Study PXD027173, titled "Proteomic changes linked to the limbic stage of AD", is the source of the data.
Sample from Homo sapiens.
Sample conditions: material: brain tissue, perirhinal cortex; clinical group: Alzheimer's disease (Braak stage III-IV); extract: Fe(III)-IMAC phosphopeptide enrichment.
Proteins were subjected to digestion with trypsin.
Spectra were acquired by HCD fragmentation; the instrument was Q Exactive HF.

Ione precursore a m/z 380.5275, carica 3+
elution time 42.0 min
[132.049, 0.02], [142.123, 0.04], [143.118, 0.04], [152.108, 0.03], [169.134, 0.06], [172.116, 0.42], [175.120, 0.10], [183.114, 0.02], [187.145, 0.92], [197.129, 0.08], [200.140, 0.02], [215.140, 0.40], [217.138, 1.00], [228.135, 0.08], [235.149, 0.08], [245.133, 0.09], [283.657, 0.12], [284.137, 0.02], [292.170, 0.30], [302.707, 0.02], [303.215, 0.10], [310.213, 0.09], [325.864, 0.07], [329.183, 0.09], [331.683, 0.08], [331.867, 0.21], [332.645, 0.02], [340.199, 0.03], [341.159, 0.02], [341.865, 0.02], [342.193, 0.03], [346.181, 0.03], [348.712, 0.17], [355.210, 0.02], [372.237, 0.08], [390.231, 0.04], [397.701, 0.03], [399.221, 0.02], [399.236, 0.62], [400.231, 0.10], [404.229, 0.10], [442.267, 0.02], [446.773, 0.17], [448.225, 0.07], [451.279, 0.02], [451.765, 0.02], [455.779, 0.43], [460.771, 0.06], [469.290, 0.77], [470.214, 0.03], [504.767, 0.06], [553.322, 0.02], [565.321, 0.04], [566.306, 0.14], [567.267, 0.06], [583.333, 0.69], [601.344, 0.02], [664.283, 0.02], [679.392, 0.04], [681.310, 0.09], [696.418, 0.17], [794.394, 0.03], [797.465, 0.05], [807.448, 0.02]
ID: MLTINPS[+79.9663]KR (confidence 0.99)
Mods: phosphorylation on S7; Chemical formula: C45H83N14O16PS; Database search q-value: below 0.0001; Protein: Calcium/calmodulin-dependent protein kinase type II subunit alpha (CAMK2A, Q9UQM7); Protein's organism: Homo sapiens; Residues whose order the peaks leave open: none
Labelled peaks:
217.138 → a2
187.145 → internal-LT-CO
469.290 → y4-H3PO4
583.333 → y5-H3PO4
399.236 → y7-H3PO4(2+)
455.779 → y8-H3PO4(2+)
215.140 → internal-LT
292.170 → y5-H3PO4(2+)
348.712 → y6-H3PO4(2+)
696.418 → y6-H3PO4
175.120 → y1
303.215 → y2
245.133 → b2
329.183 → internal-TIN
681.310 → y5
197.129 → internal-LT-H2O
372.237 → y3-H3PO4
228.135 → internal-IN
235.149 → y4-H3PO4(2+)
448.225 → y7(2+)
567.267 → y4
504.767 → y8(2+)
797.465 → y7-H3PO4
346.181 → b3
794.394 → y6
470.214 → y3
397.701 → y6(2+)
341.159 → y5(2+)
332.645 → y5-NH3(2+)
200.140 → internal-IN-CO
664.283 → y5-NH3
442.267 → internal-LTIN
284.137 → y4(2+)